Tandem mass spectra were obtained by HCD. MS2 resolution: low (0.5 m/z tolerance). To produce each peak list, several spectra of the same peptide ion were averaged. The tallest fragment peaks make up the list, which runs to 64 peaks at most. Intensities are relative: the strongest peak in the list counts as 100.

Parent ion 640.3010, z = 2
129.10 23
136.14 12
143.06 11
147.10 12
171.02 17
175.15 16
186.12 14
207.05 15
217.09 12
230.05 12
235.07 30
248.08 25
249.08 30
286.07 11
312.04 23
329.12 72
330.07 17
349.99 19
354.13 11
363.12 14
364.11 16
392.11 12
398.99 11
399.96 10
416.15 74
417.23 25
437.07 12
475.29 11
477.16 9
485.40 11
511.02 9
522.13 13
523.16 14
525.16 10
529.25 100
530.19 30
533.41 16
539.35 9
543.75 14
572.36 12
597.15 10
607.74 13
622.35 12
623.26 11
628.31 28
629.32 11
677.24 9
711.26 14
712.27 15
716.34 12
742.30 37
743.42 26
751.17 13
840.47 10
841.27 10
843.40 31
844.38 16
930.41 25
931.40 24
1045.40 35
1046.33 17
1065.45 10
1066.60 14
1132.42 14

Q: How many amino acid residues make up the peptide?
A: 12 amino acid residues.

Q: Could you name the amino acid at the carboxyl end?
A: Arginine, written R.

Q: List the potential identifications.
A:
1. M(+15.99)SDSTNVLSPGR 99%

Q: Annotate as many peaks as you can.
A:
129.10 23 unassigned
136.14 12 unassigned
143.06 11 unassigned
147.10 12 unassigned
171.02 17 unassigned
175.15 16 y(1)+
186.12 14 unassigned
207.05 15 a(2)+
217.09 12 b(2)-H2O+
230.05 12 unassigned
235.07 30 b(2)+
248.08 25 unassigned
249.08 30 unassigned
286.07 11 unassigned
312.04 23 unassigned
329.12 72 y(3)+
330.07 17 unassigned
349.99 19 b(3)+
354.13 11 unassigned
363.12 14 unassigned
364.11 16 unassigned
392.11 12 unassigned
398.99 11 unassigned
399.96 10 unassigned
416.15 74 y(4)+
417.23 25 y(4)+ isotope
437.07 12 b(4)+
475.29 11 unassigned
477.16 9 unassigned
485.40 11 unassigned
511.02 9 unassigned
522.13 13 unassigned
523.16 14 y(10)++
525.16 10 unassigned
529.25 100 y(5)+
530.19 30 y(5)+ isotope
533.41 16 unassigned
539.35 9 unassigned
543.75 14 unassigned
572.36 12 unassigned
597.15 10 unassigned
607.74 13 unassigned
622.35 12 unassigned
623.26 11 unassigned
628.31 28 y(6)+
629.32 11 y(6)+ isotope
677.24 9 unassigned
711.26 14 unassigned
712.27 15 unassigned
716.34 12 unassigned
742.30 37 y(7)+
743.42 26 unassigned
751.17 13 b(7)+
840.47 10 unassigned
841.27 10 unassigned
843.40 31 y(8)+
844.38 16 y(8)+ isotope
930.41 25 y(9)+
931.40 24 unassigned
1045.40 35 y(10)+
1046.33 17 y(10)+ isotope
1065.45 10 unassigned
1066.60 14 unassigned
1132.42 14 y(11)+

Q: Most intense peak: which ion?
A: The peak at m/z 529.25 is the ion y(5)+, which here means the last 5 residues (LSPGR), charge 1+.

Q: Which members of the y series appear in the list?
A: y1, y3, y4, y5, y6, y7, y8, y9, y10 and y11.